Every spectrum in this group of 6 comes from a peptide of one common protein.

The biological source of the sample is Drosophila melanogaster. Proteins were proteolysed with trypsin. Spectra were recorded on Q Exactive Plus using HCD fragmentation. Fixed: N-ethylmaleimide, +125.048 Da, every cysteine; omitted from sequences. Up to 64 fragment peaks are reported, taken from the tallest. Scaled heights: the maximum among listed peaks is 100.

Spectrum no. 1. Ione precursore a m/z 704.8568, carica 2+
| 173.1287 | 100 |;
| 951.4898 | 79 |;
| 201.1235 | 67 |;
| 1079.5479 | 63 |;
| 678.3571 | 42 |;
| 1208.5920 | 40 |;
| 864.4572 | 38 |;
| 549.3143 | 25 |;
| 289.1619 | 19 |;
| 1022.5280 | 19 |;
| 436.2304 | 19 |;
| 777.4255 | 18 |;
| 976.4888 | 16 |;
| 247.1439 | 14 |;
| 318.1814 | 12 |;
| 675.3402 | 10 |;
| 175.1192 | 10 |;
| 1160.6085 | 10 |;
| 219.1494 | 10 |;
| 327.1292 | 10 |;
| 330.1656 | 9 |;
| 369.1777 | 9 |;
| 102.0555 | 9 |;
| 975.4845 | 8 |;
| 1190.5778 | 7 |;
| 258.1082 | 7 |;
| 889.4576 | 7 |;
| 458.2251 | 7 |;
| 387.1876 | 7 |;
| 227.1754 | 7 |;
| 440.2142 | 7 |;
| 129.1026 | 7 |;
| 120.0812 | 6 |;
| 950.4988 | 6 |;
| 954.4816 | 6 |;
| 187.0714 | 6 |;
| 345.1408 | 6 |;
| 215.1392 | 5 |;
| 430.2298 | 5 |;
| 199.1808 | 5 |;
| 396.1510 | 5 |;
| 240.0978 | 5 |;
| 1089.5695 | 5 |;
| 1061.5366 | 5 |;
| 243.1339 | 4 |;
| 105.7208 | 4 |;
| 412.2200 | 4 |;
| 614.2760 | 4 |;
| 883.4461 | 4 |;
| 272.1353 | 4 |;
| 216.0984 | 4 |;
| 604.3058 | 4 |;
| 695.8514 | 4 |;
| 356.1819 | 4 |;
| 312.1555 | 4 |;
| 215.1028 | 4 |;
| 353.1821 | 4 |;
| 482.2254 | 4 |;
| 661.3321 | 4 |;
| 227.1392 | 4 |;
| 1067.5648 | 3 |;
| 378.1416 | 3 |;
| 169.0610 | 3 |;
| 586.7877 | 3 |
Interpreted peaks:
175.1192,y1
289.1619,y2
436.2304,y3
549.3143,y4
678.3571,y5
777.4255,y6
864.4572,y7
951.4898,y8
1022.5280,y9
1079.5479,y10
1208.5920,y11
201.1235,b2
330.1656,b3
387.1876,b4
458.2251,b5
272.1353,y2-NH3
1061.5366,y10-H2O
1190.5778,y11-H2O
312.1555,b3-H2O
369.1777,b4-H2O
440.2142,b5-H2O
614.2760,b7-H2O
173.1287,a2
430.2298,a5
695.8514,p-H2O++
169.0610,int EG-H2O
187.0714,int EG
215.1392,int LE-CO
216.0984,int GAS
240.0978,int EGA-H2O
243.1339,int LE
258.1082,int EGA
345.1408,int EGAS
102.0555,immonium E
120.0812,immonium F
Candidates, best first:
  SLEGASSVELFNR | 0.99

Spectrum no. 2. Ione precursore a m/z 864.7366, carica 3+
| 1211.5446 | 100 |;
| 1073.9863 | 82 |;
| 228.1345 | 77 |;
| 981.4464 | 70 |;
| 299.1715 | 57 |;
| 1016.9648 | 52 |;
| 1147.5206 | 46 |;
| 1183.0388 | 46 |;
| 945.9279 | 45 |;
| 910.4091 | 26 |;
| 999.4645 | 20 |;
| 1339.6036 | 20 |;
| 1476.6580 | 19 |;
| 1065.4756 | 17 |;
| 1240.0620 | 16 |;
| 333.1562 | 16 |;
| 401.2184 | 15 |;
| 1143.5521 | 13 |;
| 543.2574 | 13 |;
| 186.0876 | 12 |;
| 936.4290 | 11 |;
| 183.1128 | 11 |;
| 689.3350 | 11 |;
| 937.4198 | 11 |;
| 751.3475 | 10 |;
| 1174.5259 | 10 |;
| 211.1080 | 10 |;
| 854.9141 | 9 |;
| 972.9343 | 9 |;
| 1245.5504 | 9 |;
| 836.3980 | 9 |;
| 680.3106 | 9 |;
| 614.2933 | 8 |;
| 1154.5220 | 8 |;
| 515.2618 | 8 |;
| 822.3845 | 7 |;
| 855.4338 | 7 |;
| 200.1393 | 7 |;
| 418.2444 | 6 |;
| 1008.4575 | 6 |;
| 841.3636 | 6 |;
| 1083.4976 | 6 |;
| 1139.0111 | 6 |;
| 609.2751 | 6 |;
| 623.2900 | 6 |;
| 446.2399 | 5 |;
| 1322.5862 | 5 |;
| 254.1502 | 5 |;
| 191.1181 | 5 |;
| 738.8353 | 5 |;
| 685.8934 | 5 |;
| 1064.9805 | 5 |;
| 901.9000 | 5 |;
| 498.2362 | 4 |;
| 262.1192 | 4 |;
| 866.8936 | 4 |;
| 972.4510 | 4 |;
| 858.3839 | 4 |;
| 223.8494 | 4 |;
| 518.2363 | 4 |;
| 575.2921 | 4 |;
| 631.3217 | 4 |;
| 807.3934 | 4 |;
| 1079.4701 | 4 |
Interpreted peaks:
575.2921,y5
689.3350,y6
836.3980,y7
999.4645,y8
1211.5446,y10
1339.6036,y11
1476.6580,y12
738.8353,y12++
866.8936,y14++
910.4091,y15++
945.9279,y16++
981.4464,y17++
1016.9648,y18++
1073.9863,y19++
1147.5206,y20++
1183.0388,y21++
1240.0620,y22++
228.1345,b2
299.1715,b3
446.2399,b4
631.3217,b6
1322.5862,y11-NH3
858.3839,y14-NH3++
901.9000,y15-NH3++
937.4198,y16-NH3++
972.9343,y17-NH3++
1008.4575,y18-NH3++
1064.9805,y19-H2O++
1065.4756,y19-NH3++
1139.0111,y20-NH3++
1174.5259,y21-NH3++
211.1080,b2-NH3
543.2574,b5-NH3
614.2933,b6-NH3
200.1393,a2
418.2444,a4
186.0876,int NA
262.1192,int FN
333.1562,int NAF
Candidates, best first:
  INAFNAAASQQHQPDYFNNNTAR | 0.99

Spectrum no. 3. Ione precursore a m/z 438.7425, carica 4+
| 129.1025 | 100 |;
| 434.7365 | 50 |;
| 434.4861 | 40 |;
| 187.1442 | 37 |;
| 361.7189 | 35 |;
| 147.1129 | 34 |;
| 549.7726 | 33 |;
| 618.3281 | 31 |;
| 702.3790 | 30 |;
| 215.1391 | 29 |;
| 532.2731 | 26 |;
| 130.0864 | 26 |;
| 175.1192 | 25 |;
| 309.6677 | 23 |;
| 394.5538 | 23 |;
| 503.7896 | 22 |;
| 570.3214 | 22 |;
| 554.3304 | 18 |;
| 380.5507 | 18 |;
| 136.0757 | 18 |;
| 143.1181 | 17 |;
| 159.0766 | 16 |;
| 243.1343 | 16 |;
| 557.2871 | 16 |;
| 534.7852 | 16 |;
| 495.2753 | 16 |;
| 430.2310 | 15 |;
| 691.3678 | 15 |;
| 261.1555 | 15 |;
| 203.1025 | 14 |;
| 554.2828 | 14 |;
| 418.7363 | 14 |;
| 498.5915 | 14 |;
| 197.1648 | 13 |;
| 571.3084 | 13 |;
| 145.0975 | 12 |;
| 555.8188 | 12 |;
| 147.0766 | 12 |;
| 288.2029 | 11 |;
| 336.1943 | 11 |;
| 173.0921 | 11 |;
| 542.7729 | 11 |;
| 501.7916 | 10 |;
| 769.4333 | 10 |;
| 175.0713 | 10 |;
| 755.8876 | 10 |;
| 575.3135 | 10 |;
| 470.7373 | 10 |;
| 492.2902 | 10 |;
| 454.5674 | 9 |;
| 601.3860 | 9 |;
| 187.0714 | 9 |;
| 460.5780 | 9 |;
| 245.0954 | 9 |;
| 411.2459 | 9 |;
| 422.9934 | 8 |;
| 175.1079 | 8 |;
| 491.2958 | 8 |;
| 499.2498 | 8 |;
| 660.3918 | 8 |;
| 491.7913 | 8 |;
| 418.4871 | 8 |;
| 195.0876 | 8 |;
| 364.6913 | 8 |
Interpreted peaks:
147.1129,y1
261.1555,y2
618.3281,y5
309.6677,y5++
470.7373,y8++
534.7852,y9++
394.5538,y10+++
691.3678,y12++
755.8876,y13++
571.3084,b5
503.7896,b9++
336.1943,b9+++
129.1025,y1-H2O
130.0864,y1-NH3
554.3304,y5-CH4SO
554.2828,b5-NH3
495.2753,b9-NH3++
434.4861,p-NH3++++
434.7365,p-NH3++++ M+1
Candidates, best first:
  KLEAEIKGHQPM[Oxidation]INK | 0.99

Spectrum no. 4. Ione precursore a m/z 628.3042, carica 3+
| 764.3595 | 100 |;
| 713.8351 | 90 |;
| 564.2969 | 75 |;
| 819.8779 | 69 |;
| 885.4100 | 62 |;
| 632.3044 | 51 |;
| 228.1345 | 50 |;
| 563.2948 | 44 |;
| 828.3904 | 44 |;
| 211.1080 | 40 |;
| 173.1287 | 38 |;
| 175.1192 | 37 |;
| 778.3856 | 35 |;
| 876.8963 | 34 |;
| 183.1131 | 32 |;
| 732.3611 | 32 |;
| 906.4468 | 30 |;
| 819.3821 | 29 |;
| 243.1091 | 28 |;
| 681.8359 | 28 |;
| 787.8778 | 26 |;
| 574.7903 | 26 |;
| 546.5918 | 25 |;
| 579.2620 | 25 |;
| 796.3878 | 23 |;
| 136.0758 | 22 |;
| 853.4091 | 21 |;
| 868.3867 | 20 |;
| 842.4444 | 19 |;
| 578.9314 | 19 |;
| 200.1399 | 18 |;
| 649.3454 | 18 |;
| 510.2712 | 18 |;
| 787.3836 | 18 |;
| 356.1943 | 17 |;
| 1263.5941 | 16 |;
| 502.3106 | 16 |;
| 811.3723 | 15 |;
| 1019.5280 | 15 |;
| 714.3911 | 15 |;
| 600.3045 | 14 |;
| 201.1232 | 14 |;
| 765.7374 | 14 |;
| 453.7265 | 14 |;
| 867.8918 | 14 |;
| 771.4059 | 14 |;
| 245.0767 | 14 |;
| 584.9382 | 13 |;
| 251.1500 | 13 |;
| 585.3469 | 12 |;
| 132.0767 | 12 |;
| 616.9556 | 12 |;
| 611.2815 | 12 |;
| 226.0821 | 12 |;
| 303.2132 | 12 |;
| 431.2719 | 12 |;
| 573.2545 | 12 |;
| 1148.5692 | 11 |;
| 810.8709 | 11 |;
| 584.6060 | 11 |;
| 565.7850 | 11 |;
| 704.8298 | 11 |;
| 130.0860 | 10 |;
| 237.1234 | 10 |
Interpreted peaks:
175.1192,y1
303.2132,y2
431.2719,y3
502.3106,y4
649.3454,y5
778.3856,y6
906.4468,y7
453.7265,y7++
1019.5280,y8
510.2712,y8++
1148.5692,y9
574.7903,y9++
1263.5941,y10
632.3044,y10++
713.8351,y11++
764.3595,y12++
828.3904,y13++
885.4100,y14++
228.1345,b2
356.1943,b3
585.3469,y5-CH4SO
714.3911,y6-CH4SO
842.4444,y7-CH4SO
565.7850,y9-H2O++
600.3045,y10-CH4SO++
681.8359,y11-CH4SO++
704.8298,y11-H2O++
732.3611,y12-CH4SO++
796.3878,y13-CH4SO++
819.3821,y13-H2O++
819.8779,y13-NH3++
853.4091,y14-CH4SO++
876.8963,y14-NH3++
211.1080,b2-NH3
200.1399,a2
243.1091,int NQ
245.0767,int DE
136.0758,immonium Y
Candidates, best first:
  INQTYDELQEM[Oxidation]AQKR | 0.99

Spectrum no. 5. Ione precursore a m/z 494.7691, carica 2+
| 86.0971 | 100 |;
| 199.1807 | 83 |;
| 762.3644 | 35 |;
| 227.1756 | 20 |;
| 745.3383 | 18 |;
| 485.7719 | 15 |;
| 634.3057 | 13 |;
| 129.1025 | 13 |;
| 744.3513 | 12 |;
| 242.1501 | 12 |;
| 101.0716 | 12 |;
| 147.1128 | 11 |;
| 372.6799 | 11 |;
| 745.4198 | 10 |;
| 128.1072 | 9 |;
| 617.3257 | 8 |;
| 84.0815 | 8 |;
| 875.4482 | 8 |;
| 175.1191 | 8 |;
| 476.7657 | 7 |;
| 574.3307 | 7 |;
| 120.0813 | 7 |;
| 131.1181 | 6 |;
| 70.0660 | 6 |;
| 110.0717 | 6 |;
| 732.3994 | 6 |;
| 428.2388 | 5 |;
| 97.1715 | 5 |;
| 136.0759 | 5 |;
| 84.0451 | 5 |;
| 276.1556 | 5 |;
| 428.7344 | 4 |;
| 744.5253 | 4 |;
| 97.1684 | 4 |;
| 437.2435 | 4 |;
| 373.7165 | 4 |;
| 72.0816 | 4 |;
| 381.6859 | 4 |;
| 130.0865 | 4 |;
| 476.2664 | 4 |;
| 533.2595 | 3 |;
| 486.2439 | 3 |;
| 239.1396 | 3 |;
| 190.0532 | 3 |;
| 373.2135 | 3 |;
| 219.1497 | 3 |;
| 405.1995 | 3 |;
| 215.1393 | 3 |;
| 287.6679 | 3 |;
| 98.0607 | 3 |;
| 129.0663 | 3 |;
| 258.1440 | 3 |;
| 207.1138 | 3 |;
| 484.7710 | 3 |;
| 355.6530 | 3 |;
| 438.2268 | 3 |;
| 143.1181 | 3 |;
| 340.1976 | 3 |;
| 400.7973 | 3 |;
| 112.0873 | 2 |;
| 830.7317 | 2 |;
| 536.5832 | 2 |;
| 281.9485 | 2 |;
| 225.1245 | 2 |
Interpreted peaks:
147.1128,y1
276.1556,y2
405.1995,y3
533.2595,y4
634.3057,y5
762.3644,y6
381.6859,y6++
875.4482,y7
438.2268,y7++
227.1756,b2
129.1025,y1-H2O
130.0865,y1-NH3
258.1440,y2-H2O
744.3513,y6-H2O
745.3383,y6-NH3
372.6799,y6-H2O++
199.1807,a2
242.1501,int IQ
84.0451,immonium E-H2O
84.0815,immonium K-NH3
86.0971,immonium L/I
101.0716,immonium Q
Candidates, best first:
  LIQTQEEK | 0.99

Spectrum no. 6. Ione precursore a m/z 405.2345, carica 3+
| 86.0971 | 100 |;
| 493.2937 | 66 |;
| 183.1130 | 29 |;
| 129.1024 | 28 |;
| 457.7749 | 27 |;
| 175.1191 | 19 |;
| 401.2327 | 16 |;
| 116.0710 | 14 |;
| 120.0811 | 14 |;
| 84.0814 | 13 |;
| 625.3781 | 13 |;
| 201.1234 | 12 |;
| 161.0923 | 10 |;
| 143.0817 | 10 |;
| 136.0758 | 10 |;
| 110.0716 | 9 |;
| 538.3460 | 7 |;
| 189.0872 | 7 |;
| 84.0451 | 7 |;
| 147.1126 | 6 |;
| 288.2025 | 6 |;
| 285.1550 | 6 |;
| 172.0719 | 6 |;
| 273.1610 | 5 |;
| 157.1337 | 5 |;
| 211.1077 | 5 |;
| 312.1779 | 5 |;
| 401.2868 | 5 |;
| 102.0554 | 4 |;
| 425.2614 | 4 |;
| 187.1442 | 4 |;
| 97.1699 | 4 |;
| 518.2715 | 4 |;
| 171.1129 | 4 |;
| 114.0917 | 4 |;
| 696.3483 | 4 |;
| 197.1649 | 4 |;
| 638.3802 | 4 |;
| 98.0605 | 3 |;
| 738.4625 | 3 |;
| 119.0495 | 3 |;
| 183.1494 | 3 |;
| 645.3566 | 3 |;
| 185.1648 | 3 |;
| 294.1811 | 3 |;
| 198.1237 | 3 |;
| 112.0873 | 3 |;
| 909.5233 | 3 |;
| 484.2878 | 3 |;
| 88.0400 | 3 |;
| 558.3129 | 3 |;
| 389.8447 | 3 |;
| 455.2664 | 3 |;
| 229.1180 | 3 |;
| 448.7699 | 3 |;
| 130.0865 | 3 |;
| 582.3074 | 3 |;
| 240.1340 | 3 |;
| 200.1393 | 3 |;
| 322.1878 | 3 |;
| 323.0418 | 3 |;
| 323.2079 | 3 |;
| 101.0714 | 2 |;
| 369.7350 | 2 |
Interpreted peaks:
175.1191,y1
288.2025,y2
401.2868,y3
645.3566,y5
401.2327,y6++
457.7749,y7++
493.2937,y8++
229.1180,b2
448.7699,y7-H2O++
484.2878,y8-H2O++
211.1077,b2-H2O
102.0554,a1
201.1234,a2
171.1129,int VA
84.0451,immonium E-H2O
86.0971,immonium L/I
88.0400,immonium D
112.0873,immonium R-NH3
Candidates, best first:
  EVALRDELLR | 0.99
Probable co-eluting peptide: STIGNISLIHR/3 at m/z 404.23, with b2 189.0872, y2 312.1779, y3 425.2614, y4 538.3460, y5 625.3781, y6 738.4625, y8 909.5233

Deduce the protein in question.
Karst, isoform E (kst, A8JNJ6).